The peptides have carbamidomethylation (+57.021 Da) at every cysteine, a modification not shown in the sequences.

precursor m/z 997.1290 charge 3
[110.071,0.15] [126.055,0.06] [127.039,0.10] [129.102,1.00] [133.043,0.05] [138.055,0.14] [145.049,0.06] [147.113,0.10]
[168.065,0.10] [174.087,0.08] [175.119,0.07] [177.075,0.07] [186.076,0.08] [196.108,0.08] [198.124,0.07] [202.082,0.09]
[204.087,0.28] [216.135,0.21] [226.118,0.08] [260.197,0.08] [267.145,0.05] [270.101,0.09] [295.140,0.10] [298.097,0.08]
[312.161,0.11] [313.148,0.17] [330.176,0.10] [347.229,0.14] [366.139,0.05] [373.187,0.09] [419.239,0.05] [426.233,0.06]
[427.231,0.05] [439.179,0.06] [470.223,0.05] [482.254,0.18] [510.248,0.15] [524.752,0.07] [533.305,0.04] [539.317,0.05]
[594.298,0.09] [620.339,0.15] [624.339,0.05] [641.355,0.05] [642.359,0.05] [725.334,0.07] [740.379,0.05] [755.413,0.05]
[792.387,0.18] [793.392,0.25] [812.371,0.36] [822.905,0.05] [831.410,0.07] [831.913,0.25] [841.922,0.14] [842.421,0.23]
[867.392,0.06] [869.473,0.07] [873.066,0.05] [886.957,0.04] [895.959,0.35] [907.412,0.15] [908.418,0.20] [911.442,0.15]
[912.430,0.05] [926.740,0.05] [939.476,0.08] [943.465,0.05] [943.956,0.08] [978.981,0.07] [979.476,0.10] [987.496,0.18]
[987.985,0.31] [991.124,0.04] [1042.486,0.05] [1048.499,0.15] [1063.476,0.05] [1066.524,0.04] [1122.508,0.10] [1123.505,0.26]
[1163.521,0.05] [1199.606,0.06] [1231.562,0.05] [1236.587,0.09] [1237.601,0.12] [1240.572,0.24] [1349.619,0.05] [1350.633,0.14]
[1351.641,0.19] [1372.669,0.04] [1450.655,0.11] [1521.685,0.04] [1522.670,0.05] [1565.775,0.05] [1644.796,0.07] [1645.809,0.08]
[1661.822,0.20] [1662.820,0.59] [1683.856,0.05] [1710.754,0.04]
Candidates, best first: {"VLCHPASVDSLTTSAGTEDHVSMGGFSAR": "highly likely, 90%"}
PTMs: only the fixed ones; Molecular formula: C124H197N37O45S2; Theoretical neutral mass: 2988.3706 Da; Mass error: -1.8 ppm; Share of listed intensity explained: 19%; Backbone bonds with an ion: 12 of 28; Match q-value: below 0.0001; Source protein: Histidine ammonia-lyase (DPMN_004066, A0A9D4RT81); Residues: 511-539; Precursor neutral mass: 2988.365 Da
Ion assignments: 110.071 -> imm H; 133.043 -> imm C(cam); 175.119 -> y1; 373.187 -> b3; 482.254 -> a4; 510.248 -> b4; 524.752 -> y10++; 594.298 -> y6; 725.334 -> y7; 812.371 -> y8; 873.066 -> y26+++; 911.442 -> y9; 979.476 -> b9; 991.124 -> precursor-H2O+++; 1048.499 -> y10; 1063.476 -> y21++; 1163.521 -> y11; 1231.562 -> y25-H2O++; 1240.572 -> y25++; 1521.685 -> y15

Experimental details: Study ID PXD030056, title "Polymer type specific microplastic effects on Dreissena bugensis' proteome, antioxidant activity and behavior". Taxon: Dreissena rostriformis bugensis. Experimental condition: material: digestive gland. Digestion: trypsin. The mass spectrometer used for acquisition was Q Exactive HF-X.